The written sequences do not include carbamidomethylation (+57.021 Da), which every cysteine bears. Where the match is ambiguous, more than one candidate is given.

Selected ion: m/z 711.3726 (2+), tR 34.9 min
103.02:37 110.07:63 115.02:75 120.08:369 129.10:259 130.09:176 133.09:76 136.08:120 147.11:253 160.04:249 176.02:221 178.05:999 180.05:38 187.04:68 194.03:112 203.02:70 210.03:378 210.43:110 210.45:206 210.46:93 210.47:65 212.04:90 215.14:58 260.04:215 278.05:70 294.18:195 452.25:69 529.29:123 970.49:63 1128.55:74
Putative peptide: RLCVPCLAGTFK
Reliability: very likely
Lower-ranked matches: none found
Monoisotopic mass: 1420.7319 Da
Mass error: -0.9 ppm
Bond coverage: 4 of 11
Observed mass: 1420.731 Da
Order taken from the database: R1-V4, P5-A8, G9-T10
Peak assignments:
imm. F: 120.08
y1-18: 129.10
y1-17: 130.09
y1: 147.11
y2: 294.18
y4: 452.25
b4: 529.29
b8: 970.49

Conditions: Taxon: Macrostomum lignano. Peptides were produced with trypsin as the protease. For these measurements the instrument was Q Exactive and fragmentation was done by HCD.